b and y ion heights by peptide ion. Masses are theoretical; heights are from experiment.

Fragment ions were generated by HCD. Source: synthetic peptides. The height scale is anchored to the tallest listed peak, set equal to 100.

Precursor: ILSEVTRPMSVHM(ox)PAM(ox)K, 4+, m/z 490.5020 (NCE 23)
	[147.113, 1.9] = y1
	[227.175, 12.7] = b2
	[373.670, 2.2] = y6++
	[462.238, 3.5] = y4
	[473.230, 1.0] = y12+++
	[506.253, 2.8] = y13+++
	[549.267, 5.0] = y14+++
	[578.277, 100.0] = y15+++
	[615.972, 33.8] = y16+++
	[709.341, 2.4] = y12++
	[758.875, 4.6] = y13++
	[823.397, 2.2] = y14++
	[866.913, 2.4] = y15++

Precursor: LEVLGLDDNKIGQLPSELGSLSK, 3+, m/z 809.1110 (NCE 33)
	[147.113, 3.2] = y1
	[234.145, 9.4] = y2
	[243.134, 100.0] = b2
	[342.202, 42.2] = b3
	[347.229, 3.8] = y3
	[434.261, 4.1] = y4
	[455.286, 2.6] = b4
	[459.251, 12.5] = y9++
	[491.282, 12.1] = y5
	[512.308, 3.8] = b5
	[515.793, 1.4] = y10++
	[604.366, 8.9] = y6
	[625.392, 1.5] = b6
	[698.378, 0.8] = b13++
	[728.922, 2.4] = y14++
	[733.409, 3.9] = y7
	[785.944, 4.2] = y15++
	[820.441, 5.9] = y8
	[843.457, 3.3] = y16++
	[855.446, 1.8] = b8
	[900.971, 5.8] = y17++
	[917.494, 52.0] = y9
	[957.513, 3.2] = y18++
	[986.023, 18.7] = y19++
	[1030.578, 10.7] = y10
	[1040.052, 1.0] = b20++
	[1042.565, 10.9] = y20++
	[1092.099, 3.9] = y21++
	[1097.584, 1.2] = b10
	[1158.636, 2.7] = y11
	[1210.668, 1.3] = b11
	[1215.658, 19.5] = y12
	[1267.689, 1.1] = b12
	[1328.742, 8.3] = y13
	[1395.748, 1.3] = b13
	[1456.837, 1.1] = y14
	[1508.832, 0.7] = b14

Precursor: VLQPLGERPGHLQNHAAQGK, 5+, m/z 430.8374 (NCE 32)
	[147.113, 21.6] = y1
	[204.134, 34.0] = y2
	[213.160, 27.2] = b2
	[306.167, 12.6] = y6++
	[332.193, 14.2] = y3
	[341.218, 5.1] = b3
	[363.188, 6.5] = y7++
	[368.528, 2.0] = y10+++
	[403.230, 33.1] = y4
	[419.886, 2.3] = y12+++
	[427.217, 5.8] = y8++
	[471.920, 8.2] = y13+++
	[474.267, 50.7] = y5
	[483.759, 14.0] = y9++
	[514.934, 6.4] = y14+++
	[533.941, 100.0] = y15+++
	[552.289, 7.7] = y10++
	[571.636, 64.4] = y16+++
	[580.800, 2.3] = y11++
	[603.987, 55.3] = y17+++
	[611.326, 14.2] = y6
	[629.326, 9.1] = y12++
	[684.368, 9.4] = y19+++
	[707.377, 3.6] = y13++
	[725.369, 15.8] = y7
	[800.409, 21.2] = y15++
	[853.427, 6.3] = y8
	[856.951, 14.5] = y16++
	[966.512, 2.0] = y9

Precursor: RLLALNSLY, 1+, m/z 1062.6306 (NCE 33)
	[270.192, 18.7] = b2
	[383.277, 22.6] = b3
	[454.314, 20.5] = b4
	[567.398, 27.0] = b5
	[681.441, 39.6] = b6
	[768.473, 53.6] = b7
	[881.557, 100.0] = b8

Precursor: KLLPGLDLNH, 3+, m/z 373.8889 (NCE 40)
	[156.077, 100.0] = y1
	[242.186, 5.4] = b2
	[270.120, 30.1] = y2
	[355.270, 34.8] = b3
	[383.198, 14.2] = y7++
	[383.204, 14.2] = y3
	[496.282, 0.6] = y9++
	[498.231, 14.9] = y4
	[509.345, 21.5] = b5
	[611.315, 1.2] = y5
	[622.429, 0.5] = b6
	[668.336, 1.1] = y6

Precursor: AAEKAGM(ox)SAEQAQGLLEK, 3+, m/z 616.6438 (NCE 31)
	[143.081, 45.0] = b2
	[147.113, 19.8] = y1
	[272.124, 8.9] = b3
	[276.155, 22.6] = y2
	[338.160, 14.9] = b7++
	[344.205, 1.8] = y6++
	[381.676, 26.2] = b8++
	[389.239, 42.9] = y3
	[400.219, 7.1] = b4
	[417.195, 6.8] = b9++
	[471.256, 14.1] = b5
	[481.716, 12.2] = b10++
	[502.324, 13.0] = y4
	[528.278, 7.7] = b6
	[545.745, 9.8] = b11++
	[559.345, 73.1] = y5
	[581.264, 7.8] = b12++
	[645.293, 3.9] = b13++
	[673.804, 7.8] = b14++
	[675.313, 21.3] = b7
	[687.404, 51.1] = y6
	[758.441, 100.0] = y7
	[762.345, 41.1] = b8
	[788.904, 2.9] = y15++
	[833.382, 27.8] = b9
	[853.425, 7.4] = y16++
	[886.499, 52.7] = y8
	[888.943, 6.4] = y17++
	[962.425, 25.7] = b10
	[1015.542, 56.7] = y9
	[1086.579, 2.8] = y10
	[1090.483, 7.3] = b11
	[1161.521, 3.3] = b12
	[1173.611, 3.3] = y11

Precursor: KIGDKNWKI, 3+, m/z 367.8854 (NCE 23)
	[132.102, 28.5] = y1
	[242.186, 3.9] = b2
	[260.197, 18.2] = y2
	[271.668, 3.2] = b5++
	[280.663, 7.3] = y4++
	[328.690, 3.2] = b6++
	[344.711, 16.4] = y5++
	[402.224, 3.4] = y6++
	[414.235, 18.5] = b4
	[421.730, 21.6] = b7++
	[430.735, 95.2] = y7++
	[446.276, 22.4] = y3
	[485.777, 30.7] = b8++
	[487.277, 100.0] = y8++
	[542.330, 15.5] = b5
	[560.319, 19.2] = y4
	[688.414, 2.0] = y5
	[803.441, 2.3] = y6
	[842.452, 12.7] = b7
	[860.462, 19.3] = y7

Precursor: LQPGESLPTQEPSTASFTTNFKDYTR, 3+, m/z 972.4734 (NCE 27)
	[175.119, 2.4] = y1
	[242.150, 32.3] = b2
	[276.167, 1.8] = y2
	[339.203, 0.4] = b3
	[396.224, 0.7] = b4
	[415.214, 0.4] = y6++
	[439.230, 9.6] = y3
	[472.235, 0.4] = y7++
	[522.759, 1.6] = y8++
	[525.267, 1.2] = b5
	[554.257, 5.5] = y4
	[573.283, 2.4] = y9++
	[612.299, 2.1] = b6
	[646.817, 2.2] = y10++
	[682.352, 4.9] = y5
	[690.333, 2.6] = y11++
	[725.383, 6.7] = b7
	[725.852, 1.2] = y12++
	[776.376, 1.9] = y13++
	[819.892, 0.4] = y14++
	[829.420, 2.7] = y6
	[868.418, 17.9] = y15++
	[932.939, 5.4] = y16++
	[943.463, 4.0] = y7
	[996.969, 4.3] = y17++
	[1044.511, 5.1] = y8
	[1047.492, 4.7] = y18++
	[1096.019, 100.0] = y19++
	[1145.559, 6.4] = y9
	[1152.561, 7.7] = y20++
	[1180.584, 0.4] = b11
	[1181.582, 0.4] = b22++
	[1196.077, 6.9] = y21++
	[1260.598, 1.6] = y22++
	[1289.109, 2.6] = y23++
	[1292.627, 2.9] = y10
	[1320.627, 0.3] = b24++
	[1337.635, 43.9] = y24++
	[1379.659, 5.1] = y11
	[1450.696, 2.9] = y12
	[1551.744, 1.2] = y13
	[1638.776, 1.1] = y14
	[1735.829, 9.7] = y15
	[1864.871, 1.6] = y16

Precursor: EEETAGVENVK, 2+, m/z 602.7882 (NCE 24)
	[147.113, 10.0] = y1
	[246.181, 3.6] = y2
	[259.092, 17.0] = b2
	[358.701, 1.6] = y7++
	[360.224, 6.5] = y3
	[388.135, 7.0] = b3
	[409.224, 7.9] = y8++
	[473.746, 3.5] = y9++
	[489.183, 3.4] = b4
	[489.267, 33.4] = y4
	[538.267, 1.8] = y10++
	[560.220, 3.3] = b5
	[588.335, 10.5] = y5
	[645.357, 100.0] = y6
	[716.394, 44.2] = y7
	[817.441, 30.6] = y8
	[946.484, 20.6] = y9

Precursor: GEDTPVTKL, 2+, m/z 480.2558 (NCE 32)
	[132.102, 11.0] = y1
	[187.071, 74.0] = b2
	[260.197, 37.3] = y2
	[279.186, 19.8] = y5++
	[302.098, 30.7] = b3
	[329.710, 1.7] = y6++
	[361.245, 54.0] = y3
	[403.146, 21.5] = b4
	[460.313, 9.3] = y4
	[500.199, 1.3] = b5
	[557.366, 100.0] = y5
	[599.267, 2.0] = b6
	[658.413, 20.7] = y6
	[700.315, 1.2] = b7
	[773.440, 36.2] = y7